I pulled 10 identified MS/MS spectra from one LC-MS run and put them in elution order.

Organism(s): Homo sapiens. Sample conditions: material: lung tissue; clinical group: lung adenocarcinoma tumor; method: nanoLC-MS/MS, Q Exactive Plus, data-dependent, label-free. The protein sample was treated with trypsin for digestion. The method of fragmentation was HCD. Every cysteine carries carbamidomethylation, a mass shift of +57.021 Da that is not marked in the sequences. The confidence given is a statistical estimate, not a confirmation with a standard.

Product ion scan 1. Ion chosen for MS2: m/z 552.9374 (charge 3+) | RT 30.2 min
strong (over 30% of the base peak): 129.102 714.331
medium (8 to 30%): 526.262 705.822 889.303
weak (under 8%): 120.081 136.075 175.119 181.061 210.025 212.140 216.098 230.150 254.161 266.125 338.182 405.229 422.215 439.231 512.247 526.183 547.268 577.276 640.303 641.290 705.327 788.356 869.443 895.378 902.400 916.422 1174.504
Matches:
1. TKPREEQFN(deam)STYR, 99%
Error: +0.0 ppm
Matched intensity: 64%
Bonds covered: 9 of 12
Measured neutral mass: 1655.790 Da
Fragment matches: 120.081 (immonium F) | 136.075 (immonium Y) | 175.119 (y1) | 212.140 (b2-H2O) | 230.150 (b2) | 254.161 (internal PR) | 338.182 (y2) | 439.231 (y3) | 512.247 (internal PREE) | 526.262 (y4) | 547.268 (precursor-NH3^3+) | 640.303 (internal PREEQ) | 641.290 (y5) | 705.327 (y11-H2O^2+) | 705.822 (y11-NH3^2+) | 714.331 (y11^2+) | 788.356 (y6) | 869.443 (b7) | 916.422 (y7) | 1174.504 (y9)

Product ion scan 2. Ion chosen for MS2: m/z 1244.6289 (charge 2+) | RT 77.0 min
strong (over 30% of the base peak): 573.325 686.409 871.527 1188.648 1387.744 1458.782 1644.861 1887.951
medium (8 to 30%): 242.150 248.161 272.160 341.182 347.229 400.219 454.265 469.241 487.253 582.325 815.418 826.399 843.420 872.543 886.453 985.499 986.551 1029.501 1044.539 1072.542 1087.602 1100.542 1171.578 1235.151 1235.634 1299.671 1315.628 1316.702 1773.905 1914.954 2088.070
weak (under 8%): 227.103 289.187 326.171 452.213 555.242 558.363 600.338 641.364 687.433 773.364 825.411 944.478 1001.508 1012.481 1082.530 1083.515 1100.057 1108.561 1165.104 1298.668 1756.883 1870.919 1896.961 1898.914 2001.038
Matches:
1. SALQSINEWAAQTTDGKLPEVTK isolated at M+1, 90%
Matched intensity: 85%
Bonds covered: 18 of 22
Measured neutral mass: 2487.243 Da (M+1 peak)
Fragment matches: 227.103 (internal PE) | 242.150 (internal LQ) | 248.161 (y2) | 272.160 (b3) | 326.171 (internal PEV) | 347.229 (y3) | 400.219 (b4) | 469.241 (b5-H2O) | 487.253 (b5) | 573.325 (y5) | 582.325 (b6-H2O) | 600.338 (b6) | 686.409 (y6) | 825.411 (b8-H2O) | 826.399 (b8-NH3) | 843.420 (b8) | 871.527 (y8) | 944.478 (y17^2+) | 986.551 (y9) | 1001.508 (a9) | 1012.481 (b9-NH3) | 1029.501 (b9) | 1044.539 (y19^2+) | 1072.542 (a10) | 1082.530 (b10-H2O) | 1083.515 (b10-NH3) | 1087.602 (y10) | 1100.057 (y20-NH3^2+) | 1100.542 (b10) | 1108.561 (y20^2+) | 1165.104 (y21^2+) | 1171.578 (b11) | 1188.648 (y11) | 1235.634 (precursor-NH3^2+) | 1299.671 (y12-NH3) | 1316.702 (y12) | 1387.744 (y13) | 1458.782 (y14) | 1644.861 (y15) | 1756.883 (y16-NH3) | 1773.905 (y16) | 1870.919 (y17-NH3) | 1887.951 (y17) | 1896.961 (b18-H2O) | 1914.954 (b18) | 2001.038 (y18) | 2088.070 (y19)

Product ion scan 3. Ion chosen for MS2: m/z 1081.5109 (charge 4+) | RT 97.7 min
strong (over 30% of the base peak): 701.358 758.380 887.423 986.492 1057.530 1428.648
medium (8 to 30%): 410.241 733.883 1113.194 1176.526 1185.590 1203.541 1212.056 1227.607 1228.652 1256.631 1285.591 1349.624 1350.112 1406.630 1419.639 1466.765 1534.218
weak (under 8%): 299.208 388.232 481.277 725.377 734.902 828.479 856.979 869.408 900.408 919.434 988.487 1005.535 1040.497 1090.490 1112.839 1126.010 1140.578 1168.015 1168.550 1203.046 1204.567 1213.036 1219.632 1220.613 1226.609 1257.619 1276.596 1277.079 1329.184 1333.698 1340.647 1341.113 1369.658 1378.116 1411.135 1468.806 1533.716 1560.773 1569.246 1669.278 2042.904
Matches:
1. EMQENDASMRDVVFNYLHATAFQGTPLAQAVEGPSENVR isolated at M+1, 90%
Matched intensity: 76%
Bonds covered: 17 of 38
Measured neutral mass: 4322.014 Da (M+1 peak)
Fragment matches: 388.232 (y3) | 410.241 (internal PLAQ) | 481.277 (internal PLAQA) | 701.358 (y6) | 725.377 (y14-NH3^2+) | 733.883 (y14^2+) | 758.380 (y7) | 869.408 (y8-H2O) | 887.423 (y8) | 986.492 (y9) | 1040.497 (y10-NH3) | 1057.530 (y10) | 1090.490 (b18^2+) | 1112.839 (b30^3+) | 1126.010 (b19^2+) | 1140.578 (y22^2+) | 1168.015 (b20-NH3^2+) | 1168.550 (y11-NH3) | 1176.526 (b20^2+) | 1185.590 (y11) | 1203.046 (b21-H2O^2+) | 1203.541 (b21-NH3^2+) | 1212.056 (b21^2+) | 1256.631 (y12) | 1277.079 (b22-NH3^2+) | 1285.591 (b22^2+) | 1341.113 (b23-NH3^2+) | 1349.624 (b23^2+) | 1378.116 (b24^2+) | 1419.639 (b25-H2O^2+) | 1428.648 (b25^2+) | 1466.765 (y14) | 1533.716 (b27^2+) | 1534.218 (b27^2+ isotope) | 1569.246 (b28^2+) | 2042.904 (b17)

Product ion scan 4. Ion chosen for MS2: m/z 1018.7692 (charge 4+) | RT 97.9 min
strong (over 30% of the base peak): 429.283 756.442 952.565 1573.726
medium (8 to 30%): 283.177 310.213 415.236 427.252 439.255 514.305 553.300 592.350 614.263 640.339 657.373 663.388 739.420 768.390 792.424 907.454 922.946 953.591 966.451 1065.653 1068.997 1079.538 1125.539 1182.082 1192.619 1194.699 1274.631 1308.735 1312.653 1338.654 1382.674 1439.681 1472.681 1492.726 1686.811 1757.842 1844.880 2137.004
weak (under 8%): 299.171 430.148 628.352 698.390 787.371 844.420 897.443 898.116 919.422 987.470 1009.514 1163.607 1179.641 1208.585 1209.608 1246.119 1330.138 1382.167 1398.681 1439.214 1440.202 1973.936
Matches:
1. KNPFGLVPVLENSQGQLIYESAITCEYLDEAYPGKK isolated at M+1, 90%
Matched intensity: 80%
Bonds covered: 25 of 35
Measured neutral mass: 4071.048 Da (M+1 peak)
Fragment matches: 283.177 (internal PGK) | 299.171 (internal GQL) | 310.213 (internal LVP) | 415.236 (internal PFGL) | 427.252 (b8^2+) | 429.283 (y4) | 439.255 (internal PVLE) | 514.305 (internal PFGLV) | 553.300 (internal PVLEN) | 592.350 (y5) | 640.339 (b6-NH3) | 657.373 (b6) | 663.388 (y6) | 698.390 (b13^2+) | 739.420 (b7-NH3) | 756.442 (b7) | 787.371 (y13^2+) | 792.424 (y7) | 907.454 (y8) | 922.946 (y16^2+) | 952.565 (b9) | 987.470 (y17^2+) | 1065.653 (b10) | 1068.997 (y18^2+) | 1125.539 (y19^2+) | 1182.082 (y20^2+) | 1194.699 (b11) | 1246.119 (y21^2+) | 1274.631 (y22^2+) | 1308.735 (b12) | 1312.653 (y11) | 1330.138 (y23-NH3^2+) | 1338.654 (y23^2+) | 1382.167 (y24^2+) | 1382.674 (y24^2+ isotope) | 1472.681 (y12) | 1573.726 (y13) | 1686.811 (y14) | 1757.842 (y15) | 1844.880 (y16) | 1973.936 (y17) | 2137.004 (y18)

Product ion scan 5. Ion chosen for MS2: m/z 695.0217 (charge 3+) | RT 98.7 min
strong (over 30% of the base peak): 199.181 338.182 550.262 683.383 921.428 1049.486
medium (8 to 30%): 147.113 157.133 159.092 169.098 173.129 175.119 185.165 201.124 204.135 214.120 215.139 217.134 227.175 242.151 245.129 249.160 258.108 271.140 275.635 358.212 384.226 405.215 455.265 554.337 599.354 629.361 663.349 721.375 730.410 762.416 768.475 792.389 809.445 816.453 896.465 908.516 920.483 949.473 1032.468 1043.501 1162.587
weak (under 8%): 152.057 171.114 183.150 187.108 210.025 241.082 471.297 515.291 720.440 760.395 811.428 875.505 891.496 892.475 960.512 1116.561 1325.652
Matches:
1. ASPFLLQYIQEEIPDYR isolated at M+1, 90%
Matched intensity: 44%
Bonds covered: 10 of 16
Measured neutral mass: 2082.043 Da (M+1 peak)
Fragment matches: 175.119 (y1) | 275.635 (y4^2+) | 338.182 (y2) | 358.212 (internal PFL) | 405.215 (internal LQY) | 471.297 (internal PFLL) | 550.262 (y4) | 599.354 (internal PFLLQ) | 629.361 (b6) | 663.349 (y5) | 762.416 (internal PFLLQY) | 792.389 (y6) | 920.483 (b8) | 921.428 (y7) | 1032.468 (y8-NH3) | 1049.486 (y8) | 1162.587 (y9) | 1325.652 (y10)

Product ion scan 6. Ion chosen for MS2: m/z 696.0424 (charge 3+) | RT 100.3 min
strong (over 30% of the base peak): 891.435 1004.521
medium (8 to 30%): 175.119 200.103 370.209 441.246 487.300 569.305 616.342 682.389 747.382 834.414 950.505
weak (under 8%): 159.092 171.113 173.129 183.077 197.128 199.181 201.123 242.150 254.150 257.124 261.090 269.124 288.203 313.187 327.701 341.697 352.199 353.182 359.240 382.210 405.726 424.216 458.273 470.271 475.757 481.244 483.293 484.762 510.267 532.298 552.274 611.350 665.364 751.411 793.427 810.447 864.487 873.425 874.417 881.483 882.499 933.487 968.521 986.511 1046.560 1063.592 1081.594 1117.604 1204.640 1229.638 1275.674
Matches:
1. AQLQQIQASLLGSMEQALR isolated at M+1, 90%
Matched intensity: 86%
Bonds covered: 17 of 18
Measured neutral mass: 2085.105 Da (M+1 peak)
Fragment matches: 171.113 (internal LG) | 173.129 (internal SL-CO) | 175.119 (y1) | 183.077 (b2-NH3) | 200.103 (b2) | 201.123 (internal SL) | 242.150 (internal QL) | 257.124 (internal QQ) | 261.090 (internal ME) | 288.203 (y2) | 313.187 (b3) | 359.240 (y3) | 370.209 (internal QLQ) | 424.216 (b4-NH3) | 441.246 (b4) | 470.271 (y4-NH3) | 483.293 (internal LQQI) | 487.300 (y4) | 552.274 (b5-NH3) | 569.305 (b5) | 616.342 (y5) | 665.364 (b6-NH3) | 682.389 (b6) | 747.382 (y6) | 793.427 (b7-NH3) | 810.447 (b7) | 834.414 (y7) | 873.425 (y8-H2O) | 874.417 (y8-NH3) | 881.483 (b8) | 891.435 (y8) | 950.505 (b9-H2O) | 968.521 (b9) | 986.511 (y9-H2O) | 1004.521 (y9) | 1063.592 (b10-H2O) | 1081.594 (b10) | 1117.604 (y10) | 1204.640 (y11) | 1275.674 (y12)

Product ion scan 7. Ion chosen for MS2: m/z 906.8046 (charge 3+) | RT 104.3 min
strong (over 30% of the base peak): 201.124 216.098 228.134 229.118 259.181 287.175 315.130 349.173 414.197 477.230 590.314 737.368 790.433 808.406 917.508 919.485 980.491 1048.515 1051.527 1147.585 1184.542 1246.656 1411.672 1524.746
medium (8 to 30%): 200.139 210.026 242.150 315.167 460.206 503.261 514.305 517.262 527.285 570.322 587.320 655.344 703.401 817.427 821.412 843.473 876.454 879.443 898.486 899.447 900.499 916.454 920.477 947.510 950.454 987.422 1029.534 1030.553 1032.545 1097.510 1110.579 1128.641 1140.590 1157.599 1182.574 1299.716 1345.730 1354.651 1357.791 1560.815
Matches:
1. ANEVLQNFLQSQVVVEESILQSDK isolated at M+1, 90%
Matched intensity: 49%
Bonds covered: 17 of 23
Measured neutral mass: 2717.392 Da (M+1 peak)
Fragment matches: 200.139 (internal QV-CO) | 201.124 (internal SI) | 216.098 (internal QS) | 228.134 (internal QV) | 229.118 (internal EV) | 242.150 (internal LQ) | 315.130 (b3) | 315.167 (internal SQV) | 349.173 (y3) | 414.197 (b4) | 460.206 (y4-NH3) | 477.230 (y4) | 503.261 (internal LQNF) | 527.285 (b5) | 590.314 (y5) | 655.344 (b6) | 703.401 (y6) | 790.433 (y7) | 916.454 (b8) | 919.485 (y8) | 1029.534 (b9) | 1048.515 (y9) | 1147.585 (y10) | 1157.599 (b10) | 1246.656 (y11) | 1345.730 (y12) | 1560.815 (y14)

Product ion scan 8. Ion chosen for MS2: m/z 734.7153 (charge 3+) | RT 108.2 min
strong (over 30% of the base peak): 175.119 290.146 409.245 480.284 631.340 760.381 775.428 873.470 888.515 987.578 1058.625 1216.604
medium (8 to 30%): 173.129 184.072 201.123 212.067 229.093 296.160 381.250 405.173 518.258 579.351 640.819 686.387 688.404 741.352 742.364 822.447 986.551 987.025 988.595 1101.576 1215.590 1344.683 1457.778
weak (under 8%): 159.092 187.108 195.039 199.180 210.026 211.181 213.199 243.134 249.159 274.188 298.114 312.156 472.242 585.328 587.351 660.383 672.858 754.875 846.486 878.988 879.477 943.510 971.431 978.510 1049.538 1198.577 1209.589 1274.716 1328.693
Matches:
1. NNSELSVLKDDILEILDDR isolated at M+1, 90%
Matched intensity: 44%
Bonds covered: 16 of 18
Measured neutral mass: 2201.124 Da (M+1 peak)
Fragment matches: 173.129 (internal LS-CO) | 175.119 (y1) | 187.108 (internal SV) | 201.123 (internal LS) | 212.067 (b2-NH3) | 229.093 (b2) | 243.134 (internal EL) | 290.146 (y2) | 298.114 (b3-H2O) | 405.173 (y3) | 472.242 (internal LKDD) | 518.258 (y4) | 631.340 (y5) | 672.858 (y11^2+) | 742.364 (y6-H2O) | 760.381 (y6) | 822.447 (y14^2+) | 873.470 (y7) | 878.988 (y15^2+) | 943.510 (y16^2+) | 978.510 (y17-NH3^2+) | 986.551 (y8) | 987.025 (y17^2+) | 1101.576 (y9) | 1215.590 (b11) | 1216.604 (y10) | 1457.778 (y12)

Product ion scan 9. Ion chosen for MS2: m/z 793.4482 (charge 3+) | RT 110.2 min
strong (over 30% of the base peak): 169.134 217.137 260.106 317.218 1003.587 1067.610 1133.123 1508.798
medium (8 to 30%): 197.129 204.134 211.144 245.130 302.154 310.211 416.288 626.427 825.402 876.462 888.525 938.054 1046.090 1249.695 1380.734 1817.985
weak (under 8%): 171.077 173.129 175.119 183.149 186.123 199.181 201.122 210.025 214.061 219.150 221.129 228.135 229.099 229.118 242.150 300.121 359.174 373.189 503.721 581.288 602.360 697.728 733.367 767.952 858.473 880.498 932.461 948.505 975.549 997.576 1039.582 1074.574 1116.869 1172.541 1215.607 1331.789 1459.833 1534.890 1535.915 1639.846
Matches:
1. IMGAMVQIITYRDFLPLVLGK, 99%
Error: -1.6 ppm
Matched intensity: 60%
Bonds covered: 12 of 20
Measured neutral mass: 2377.323 Da
Fragment matches: 183.149 (internal LP-CO) | 186.123 (y2-H2O) | 204.134 (y2) | 211.144 (internal LP) | 217.137 (a2) | 228.135 (internal VQ) | 242.150 (internal QI) | 245.130 (b2) | 260.106 (internal MGA) | 302.154 (b3) | 310.211 (internal PLV) | 317.218 (y3) | 359.174 (internal MVQ) | 373.189 (b4) | 416.288 (y4) | 626.427 (y6) | 767.952 (y13^2+) | 888.525 (y15^2+) | 938.054 (y16^2+) | 1003.587 (y17^2+) | 1067.610 (y19^2+) | 1133.123 (y20^2+) | 1534.890 (y13) | 1639.846 (b14)

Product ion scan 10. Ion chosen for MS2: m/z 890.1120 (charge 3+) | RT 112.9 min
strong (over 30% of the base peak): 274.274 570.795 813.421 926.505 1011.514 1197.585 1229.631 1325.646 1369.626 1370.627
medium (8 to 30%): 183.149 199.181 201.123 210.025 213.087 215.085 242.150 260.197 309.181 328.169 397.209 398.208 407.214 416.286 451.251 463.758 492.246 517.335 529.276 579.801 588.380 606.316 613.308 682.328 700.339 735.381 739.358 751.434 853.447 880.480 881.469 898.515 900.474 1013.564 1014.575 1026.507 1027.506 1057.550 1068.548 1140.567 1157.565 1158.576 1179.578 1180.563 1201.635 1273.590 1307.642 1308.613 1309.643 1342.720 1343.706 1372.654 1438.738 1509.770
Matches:
1. DRGNVASLIMTALQGEMEYATGVLK isolated at M+1, 90%
Matched intensity: 66%
Bonds covered: 17 of 24
Measured neutral mass: 2667.314 Da (M+1 peak)
Fragment matches: 201.123 (internal SL) | 242.150 (internal LQ) | 260.197 (y2) | 398.208 (b8-H2O^2+) | 407.214 (b8^2+) | 416.286 (y4) | 463.758 (b9^2+) | 517.335 (y5) | 529.276 (b10^2+) | 570.795 (y10^2+) | 579.801 (b11^2+) | 588.380 (y6) | 606.316 (b12-H2O^2+) | 613.308 (b6) | 682.328 (b7-H2O) | 700.339 (b7) | 751.434 (y7) | 813.421 (b8) | 880.480 (y8) | 898.515 (a9) | 926.505 (b9) | 1011.514 (y9) | 1057.550 (b10) | 1140.567 (y10) | 1179.578 (y11-H2O) | 1180.563 (y11-NH3) | 1197.585 (y11) | 1201.635 (a12) | 1229.631 (b12) | 1307.642 (y12-H2O) | 1308.613 (y12-NH3) | 1325.646 (y12) | 1342.720 (b13) | 1438.738 (y13) | 1509.770 (y14)